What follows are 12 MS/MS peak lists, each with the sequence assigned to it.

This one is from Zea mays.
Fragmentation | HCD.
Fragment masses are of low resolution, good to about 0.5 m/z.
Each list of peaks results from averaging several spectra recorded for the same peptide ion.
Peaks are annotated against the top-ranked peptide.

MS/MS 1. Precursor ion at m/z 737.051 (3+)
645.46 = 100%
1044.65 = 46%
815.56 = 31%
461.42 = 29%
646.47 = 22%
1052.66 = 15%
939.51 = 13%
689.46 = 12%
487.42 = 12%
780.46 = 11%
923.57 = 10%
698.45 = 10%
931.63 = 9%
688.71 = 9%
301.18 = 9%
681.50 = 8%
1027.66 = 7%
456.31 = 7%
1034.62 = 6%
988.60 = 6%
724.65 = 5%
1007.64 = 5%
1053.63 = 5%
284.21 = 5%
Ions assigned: y5 (487.42) | y7 +GT (645.46) | y9 +AV (815.56) | y11 +ND (1044.65) | b9 (939.51) | b10 +L (1052.66) | y11-NH3 (1027.66) | b6-NH3 (681.50) | b7-NH3 (780.46) | b9-H2O^2 (461.42) | b10-H2O (1034.62) | b14-H2O^2 (724.65) | y7 13C (646.47) | b10 13C (1053.63)
Leading candidate: QGLDM[Oxidation]HVAALINDAVGTLAGAR (confidence 0.90)

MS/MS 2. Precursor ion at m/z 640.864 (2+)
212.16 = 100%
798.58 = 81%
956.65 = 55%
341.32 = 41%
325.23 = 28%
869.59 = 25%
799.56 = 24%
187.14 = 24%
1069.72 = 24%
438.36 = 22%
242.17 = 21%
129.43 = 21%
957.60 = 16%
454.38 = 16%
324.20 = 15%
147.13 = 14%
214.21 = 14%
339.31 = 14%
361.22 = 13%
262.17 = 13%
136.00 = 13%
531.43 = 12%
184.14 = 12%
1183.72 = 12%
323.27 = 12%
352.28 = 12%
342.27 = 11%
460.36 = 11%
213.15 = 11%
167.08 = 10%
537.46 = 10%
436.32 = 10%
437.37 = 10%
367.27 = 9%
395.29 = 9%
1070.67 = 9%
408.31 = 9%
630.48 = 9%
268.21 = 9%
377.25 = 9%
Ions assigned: y1 +K (147.13) | y2 +D (262.17) | y3 +V (361.22) | y4 +V (460.36) | y5 +A (531.43) | y6 +V (630.48) | y8 +PA (798.58) | y9 +A (869.59) | y10 +S (956.65) | y11 +L (1069.72) | y12 +N (1183.72) | b2 +PN (212.16) | b3 +L (325.23) | b4-NH3 (395.29) | a2 (184.14) | y8 13C (799.56) | y10 13C (957.60) | y11 13C (1070.67)
Leading candidate: PNLSAPAVAVVDK (confidence 0.99)

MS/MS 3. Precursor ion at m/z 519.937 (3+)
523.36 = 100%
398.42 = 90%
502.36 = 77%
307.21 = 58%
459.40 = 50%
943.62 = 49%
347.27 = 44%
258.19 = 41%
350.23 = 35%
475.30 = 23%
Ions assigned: y2 +C[Carbamidomethyl]K (307.21) | y4 +DT (523.36) | y8 (943.62) | b4 (502.36) | b3-H2O or y9-H2O^3 (347.27)
Leading candidate: NIHHLAHLVDTC[Carbamidomethyl]K (confidence 0.90)

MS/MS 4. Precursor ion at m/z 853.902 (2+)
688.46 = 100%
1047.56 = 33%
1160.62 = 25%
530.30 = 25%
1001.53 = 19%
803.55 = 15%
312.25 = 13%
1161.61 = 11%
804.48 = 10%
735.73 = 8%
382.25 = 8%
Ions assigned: y6 (688.46) | y7 +D (803.55) | y9 +DE (1047.56) | y10 +L (1160.62) | b3-NH3 (312.25) | b4-H2O (382.25) | b5-NH3 (530.30) | b9-H2O (1001.53) | y7 13C (804.48) | y10 13C (1161.61)
Leading candidate: QLSAM[Oxidation]LDEDPALMEK (confidence 0.90)

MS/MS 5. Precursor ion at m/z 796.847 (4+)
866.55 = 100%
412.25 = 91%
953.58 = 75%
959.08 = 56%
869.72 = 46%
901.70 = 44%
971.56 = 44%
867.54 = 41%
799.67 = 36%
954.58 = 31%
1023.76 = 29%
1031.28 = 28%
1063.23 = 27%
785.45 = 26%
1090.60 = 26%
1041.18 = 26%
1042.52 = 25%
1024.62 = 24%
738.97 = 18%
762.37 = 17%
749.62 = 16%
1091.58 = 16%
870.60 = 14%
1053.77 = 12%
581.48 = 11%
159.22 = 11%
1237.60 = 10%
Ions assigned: y7 (866.55) | y8 +S (953.58) | y9 +H (1090.60) | y10 +F (1237.60) | y14^2 (799.67) | y16^2 +GM[Oxidation] (901.70) | y17^2 +D (959.08) | y18^2 +E (1023.76) | y20^3 +AP (738.97) | b10 (785.45) | b12 +AD (971.56) | b13 +A (1042.52) | y19-H2O^2 (1063.23) | imm(W) (159.22) | y7 13C (867.54) | y8 13C (954.58) | y9 13C (1091.58)
Leading candidate: LGSSSGAPGAADAPEDGM[Oxidation]TDGSFHSPEWHAAR (confidence 0.90)

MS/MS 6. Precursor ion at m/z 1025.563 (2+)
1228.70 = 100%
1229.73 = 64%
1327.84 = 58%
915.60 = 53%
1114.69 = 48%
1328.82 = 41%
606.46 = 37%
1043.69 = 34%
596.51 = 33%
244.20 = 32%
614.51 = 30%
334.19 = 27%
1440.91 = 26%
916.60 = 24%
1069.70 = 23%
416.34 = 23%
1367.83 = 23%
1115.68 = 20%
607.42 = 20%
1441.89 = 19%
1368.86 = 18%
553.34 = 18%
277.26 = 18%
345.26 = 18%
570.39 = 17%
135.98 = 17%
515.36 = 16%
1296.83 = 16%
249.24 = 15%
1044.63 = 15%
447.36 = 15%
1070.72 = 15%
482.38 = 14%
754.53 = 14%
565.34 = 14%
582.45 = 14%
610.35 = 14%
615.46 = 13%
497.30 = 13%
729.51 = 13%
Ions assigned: y2 +PK (244.20) | y6 (596.51) | y11 (1069.70) | y13 +NL (1296.83) | y14 +A (1367.83) | b6 (570.39) | b6-NH3 (553.34) | y5-NH3 or b5-NH3 (482.38) | y8 or b8 (754.53) | y11 13C (1070.72) | y14 13C (1368.86)
Leading candidate: PSVTNALANLSVESAPAALPK (confidence 0.90)

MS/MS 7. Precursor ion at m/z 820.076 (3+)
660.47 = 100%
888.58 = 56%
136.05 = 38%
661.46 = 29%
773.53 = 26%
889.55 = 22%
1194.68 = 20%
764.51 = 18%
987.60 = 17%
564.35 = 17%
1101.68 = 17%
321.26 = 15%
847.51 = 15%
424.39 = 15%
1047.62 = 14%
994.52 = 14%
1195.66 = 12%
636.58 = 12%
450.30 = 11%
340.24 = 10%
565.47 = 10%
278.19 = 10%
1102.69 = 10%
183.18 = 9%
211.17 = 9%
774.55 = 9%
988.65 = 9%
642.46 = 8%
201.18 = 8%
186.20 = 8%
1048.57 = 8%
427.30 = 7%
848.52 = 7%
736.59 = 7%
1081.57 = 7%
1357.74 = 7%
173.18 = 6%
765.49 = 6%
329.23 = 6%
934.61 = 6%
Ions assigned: y3 +SSK (321.26) | y4 +E (450.30) | y6 +PL (660.47) | y7 +I (773.53) | y8 +D (888.58) | y9 +V (987.60) | y10 +N (1101.68) | b2 +LS (201.18) | b7 (764.51) | b10 +PAD (1047.62) | b11 +F (1194.68) | b12 +Y (1357.74) | y6-H2O (642.46) | b2-H2O (183.18) | a2 (173.18) | imm(Y) (136.05) | y6 13C (661.46) | b7 13C (765.49) | y7 13C (774.55) | y8 13C (889.55) | y9 13C (988.65) | b10 13C (1048.57) | y10 13C (1102.69) | b11 13C (1195.66)
Leading candidate: LSPLSHEPADFYNVDIPLESSK (confidence 0.99)

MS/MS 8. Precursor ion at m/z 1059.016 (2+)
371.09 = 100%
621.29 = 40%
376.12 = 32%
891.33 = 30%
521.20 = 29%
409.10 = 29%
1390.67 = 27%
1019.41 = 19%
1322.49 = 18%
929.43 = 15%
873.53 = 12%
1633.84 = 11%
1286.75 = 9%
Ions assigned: y8 (891.33) | y9 +K (1019.41) | y12 +ELE (1390.67) | y14 +QD (1633.84) | b3 +LQE (371.09) | y16-H2O^2 (929.43)
Leading candidate: LQEIQDELEKVNEEASDK (confidence 0.90)

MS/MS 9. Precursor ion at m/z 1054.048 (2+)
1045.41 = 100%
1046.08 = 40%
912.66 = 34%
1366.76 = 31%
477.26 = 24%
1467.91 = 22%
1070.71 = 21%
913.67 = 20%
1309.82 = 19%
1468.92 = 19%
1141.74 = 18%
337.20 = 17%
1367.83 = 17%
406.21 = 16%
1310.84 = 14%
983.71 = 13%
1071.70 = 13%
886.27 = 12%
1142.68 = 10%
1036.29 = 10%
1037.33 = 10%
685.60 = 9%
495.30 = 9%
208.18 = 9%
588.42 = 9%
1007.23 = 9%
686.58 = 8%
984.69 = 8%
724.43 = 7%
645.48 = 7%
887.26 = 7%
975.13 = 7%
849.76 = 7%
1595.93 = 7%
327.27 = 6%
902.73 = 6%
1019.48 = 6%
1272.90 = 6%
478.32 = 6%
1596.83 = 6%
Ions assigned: y6 (645.48) | y9 +PAV (912.66) | y10 +A (983.71) | y11 +S (1070.71) | y12 +A (1141.74) | y14 +PA (1309.82) | y15 +G (1366.76) | y16 +T (1467.91) | y17 +Q (1595.93) | b2-H2O (208.18) | b3-NH3 (337.20) | b5-NH3 (495.30) | b7-NH3 (724.43) | b11-H2O (1019.48) | parent-H2O^2 (1045.41) | y9 13C (913.67) | y10 13C (984.69) | y11 13C (1071.70) | y12 13C (1142.68) | y14 13C (1310.84) | y15 13C (1367.83) | y16 13C (1468.92) | y17 13C (1596.83)
Leading candidate: QPQSAQTGPAASAPAVATLQGR (confidence 0.90)

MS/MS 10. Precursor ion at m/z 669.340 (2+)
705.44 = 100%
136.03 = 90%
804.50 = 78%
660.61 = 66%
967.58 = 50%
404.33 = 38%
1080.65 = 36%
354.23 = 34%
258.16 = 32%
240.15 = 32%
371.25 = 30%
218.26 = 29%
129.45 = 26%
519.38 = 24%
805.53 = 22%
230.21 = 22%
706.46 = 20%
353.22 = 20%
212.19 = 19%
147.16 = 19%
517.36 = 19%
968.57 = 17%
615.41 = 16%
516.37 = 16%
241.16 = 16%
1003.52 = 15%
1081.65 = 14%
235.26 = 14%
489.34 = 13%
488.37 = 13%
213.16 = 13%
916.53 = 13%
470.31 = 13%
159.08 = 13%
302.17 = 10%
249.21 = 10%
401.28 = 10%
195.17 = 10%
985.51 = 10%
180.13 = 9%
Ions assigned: y1 +K (147.16) | y2 +A (218.26) | y4 +SV (404.33) | y5 +D (519.38) | y6 +W (705.44) | y7 +V (804.50) | y8 +Y (967.58) | y9 +L (1080.65) | b2 +QE (258.16) | b3 +L (371.25) | b2-H2O (240.15) | b3-H2O (353.22) | b3-NH3 (354.23) | b4-H2O (516.37) | b4-NH3 (517.36) | b5-H2O (615.41) | b7-H2O (916.53) | b8-H2O (1003.52) | a2 (230.21) | parent-H2O^2 (660.61) | imm(Y) (136.03) | imm(W) (159.08) | y6 13C (706.46) | y7 13C (805.53) | y8 13C (968.57) | y9 13C (1081.65)
Leading candidate: QELYVWDSVAK (confidence 0.99)

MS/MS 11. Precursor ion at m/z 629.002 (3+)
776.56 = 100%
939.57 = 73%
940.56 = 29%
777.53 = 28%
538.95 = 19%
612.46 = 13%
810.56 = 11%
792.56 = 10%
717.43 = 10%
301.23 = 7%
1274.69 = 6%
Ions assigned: y7 (776.56) | y8 +Y (939.57) | y9^2 +H (538.95) | y11 +PT (1274.69) | y6-NH3 (612.46) | b7-NH3 (792.56) | y7 13C (777.53) | y8 13C (940.56)
Leading candidate: M[Oxidation]RPPLPTHYFGNAVIR (confidence 0.90)

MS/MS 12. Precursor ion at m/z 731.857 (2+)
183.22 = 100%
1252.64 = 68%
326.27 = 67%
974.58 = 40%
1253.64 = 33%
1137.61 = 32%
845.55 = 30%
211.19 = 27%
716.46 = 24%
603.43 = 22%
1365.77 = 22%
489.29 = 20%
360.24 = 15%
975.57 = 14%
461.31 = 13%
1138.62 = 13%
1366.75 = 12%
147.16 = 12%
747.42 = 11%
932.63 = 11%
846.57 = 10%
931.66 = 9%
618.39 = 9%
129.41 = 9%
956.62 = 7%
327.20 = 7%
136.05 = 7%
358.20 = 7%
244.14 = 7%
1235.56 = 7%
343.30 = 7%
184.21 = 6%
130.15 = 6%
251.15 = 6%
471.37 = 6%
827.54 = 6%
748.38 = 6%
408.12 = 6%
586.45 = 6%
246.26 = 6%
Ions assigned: y1 +K (147.16) | y2 +V (246.26) | y3 +N (360.24) | y5 +NE (603.43) | y6 +L (716.46) | y7 +E (845.55) | y8 +E (974.58) | y9 +Y (1137.61) | y10 +D (1252.64) | y11 +L (1365.77) | b2 +PL (211.19) | b3 +D (326.27) | b5 +YE (618.39) | b6 +E (747.42) | y1-NH3 (130.15) | y3-NH3 (343.30) | y5-NH3 (586.45) | y7-H2O (827.54) | y10-NH3 (1235.56) | a2 (183.22) | a4 (461.31) | b4 or y4 (489.29) | imm(Y) (136.05) | b6 13C (748.38) | y7 13C (846.57) | y8 13C (975.57) | y9 13C (1138.62) | y10 13C (1253.64) | y11 13C (1366.75)
Leading candidate: PLDYEELNENVK (confidence 0.99)